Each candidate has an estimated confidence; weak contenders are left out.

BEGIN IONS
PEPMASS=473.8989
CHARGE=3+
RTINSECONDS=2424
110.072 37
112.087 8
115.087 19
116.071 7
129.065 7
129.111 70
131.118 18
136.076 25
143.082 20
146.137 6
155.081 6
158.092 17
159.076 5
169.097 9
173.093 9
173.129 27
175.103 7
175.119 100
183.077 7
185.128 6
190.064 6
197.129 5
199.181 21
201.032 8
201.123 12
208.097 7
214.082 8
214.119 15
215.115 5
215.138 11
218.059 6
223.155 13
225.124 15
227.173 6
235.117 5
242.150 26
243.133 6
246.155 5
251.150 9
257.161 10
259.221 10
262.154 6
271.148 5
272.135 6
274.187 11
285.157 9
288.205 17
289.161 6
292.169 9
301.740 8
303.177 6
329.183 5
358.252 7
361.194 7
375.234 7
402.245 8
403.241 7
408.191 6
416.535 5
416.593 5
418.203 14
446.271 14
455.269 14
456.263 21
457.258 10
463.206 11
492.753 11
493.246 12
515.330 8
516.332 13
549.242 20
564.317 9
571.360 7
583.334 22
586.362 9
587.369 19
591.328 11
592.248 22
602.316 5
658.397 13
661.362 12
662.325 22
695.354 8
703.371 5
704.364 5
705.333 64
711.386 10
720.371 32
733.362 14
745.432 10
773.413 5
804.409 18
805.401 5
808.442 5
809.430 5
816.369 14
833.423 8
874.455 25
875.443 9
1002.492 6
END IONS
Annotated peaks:
* 175.119 = y1 +R
* 274.187 = y2 +V
* 375.234 = y3 +T
* 446.271 = y4 +A
* 583.334 = y5 +H
* 292.169 = y5++
* 711.386 = y6 +Q
* 874.455 = y7 +Y
* 218.059 = b2 +GC[Carbamidomethyl]
* 158.092 = y1-NH3
* 257.161 = y2-NH3
* 492.753 = y8-H2O++
* 493.246 = y8-NH3++
* 190.064 = a2
* 329.183 = internal SLQ
* 110.072 = imm(H)
* 112.087 = imm(R-NH3)
* 136.076 = imm(Y)
Sequence: GC[Carbamidomethyl]SLQYQHATVR
Certainty: 0.99
Modified residues: carbamidomethylation on C2 | Molecular formula: C59H94N20O19S | Share of listed intensity explained: 26% | Bond coverage: 8 of 11 | Taxon: Homo sapiens | Neutral mass: 1418.675 Da | Residues the ladder does not order: G1-C2, S3-Q5

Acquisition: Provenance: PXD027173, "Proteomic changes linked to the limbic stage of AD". The sample was taken from Homo sapiens. Recorded for this sample: material: brain tissue, entorhinal cortex; clinical group: Alzheimer's disease (Braak stage III-IV); extract: NAS-d3 chemical acetylation, unenriched peptides (global proteome and acetylome). Protein digestion was performed with trypsin. MS instrument: Q Exactive HF | fragmentation: HCD.